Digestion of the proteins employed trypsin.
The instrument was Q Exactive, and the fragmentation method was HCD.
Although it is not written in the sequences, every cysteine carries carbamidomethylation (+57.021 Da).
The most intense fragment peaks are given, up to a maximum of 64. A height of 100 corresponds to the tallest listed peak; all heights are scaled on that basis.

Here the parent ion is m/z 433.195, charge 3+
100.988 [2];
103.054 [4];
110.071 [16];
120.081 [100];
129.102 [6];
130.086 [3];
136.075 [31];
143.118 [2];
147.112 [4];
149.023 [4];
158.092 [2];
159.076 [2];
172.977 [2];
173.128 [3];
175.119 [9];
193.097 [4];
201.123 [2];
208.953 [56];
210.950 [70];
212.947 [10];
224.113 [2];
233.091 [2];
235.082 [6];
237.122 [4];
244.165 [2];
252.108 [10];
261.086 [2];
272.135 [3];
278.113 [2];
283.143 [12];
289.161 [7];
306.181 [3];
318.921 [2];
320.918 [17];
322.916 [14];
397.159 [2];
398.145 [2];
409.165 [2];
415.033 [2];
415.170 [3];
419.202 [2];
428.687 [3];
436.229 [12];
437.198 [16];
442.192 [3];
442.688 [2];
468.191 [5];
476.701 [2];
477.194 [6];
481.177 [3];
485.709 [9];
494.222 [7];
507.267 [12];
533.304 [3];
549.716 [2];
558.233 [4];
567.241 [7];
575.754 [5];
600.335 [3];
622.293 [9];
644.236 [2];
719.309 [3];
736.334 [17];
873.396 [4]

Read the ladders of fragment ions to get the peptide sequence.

The precursor's neutral mass is 1296.563 Da, given m/z 433.195 and charge 3+.

Starting from water plus a proton (19.018), the y series reads from the C-terminus:
y1 175.119: +156.101 = R
y2 289.161: +114.042 = N
y3 436.229: +147.068 = F
y4 507.267: +71.038 = A
y5 622.293: +115.026 = D
y6 736.334: +114.041 = N
y7 873.396: +137.062 = H
Interval from the last y ion to the full peptide (MH+): 424.17 = an open gap

These steps get as far as [424.17]HNDAFNR, leaving the gaps open.

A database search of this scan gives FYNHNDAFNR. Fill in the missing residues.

- FYN: calculated 424.175, observed 424.17
Whole peptide: calculated 1296.564 Da, measured 1296.563.

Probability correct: 0.99
Annotation: 110.07 -> imm(H); 120.08 -> imm(F); 136.08 -> imm(Y); 158.09 -> y1-NH3; 175.12 -> y1; 224.11 -> int(NH-CO); 252.11 -> int(NH); 272.14 -> y2-NH3; 278.11 -> int(YN); 283.14 -> a2; 289.16 -> y2; 415.17 -> int(YNH); 419.20 -> y3-NH3; 428.69 -> y7-NH3++; 436.23 -> y3; 437.20 -> y7++; 481.18 -> int(NHND); 485.71 -> y8-NH3++; 494.22 -> y8++; 507.27 -> y4; 567.24 -> y9-NH3++; 575.75 -> y9++; 622.29 -> y5; 719.31 -> y6-NH3; 736.33 -> y6; 873.40 -> y7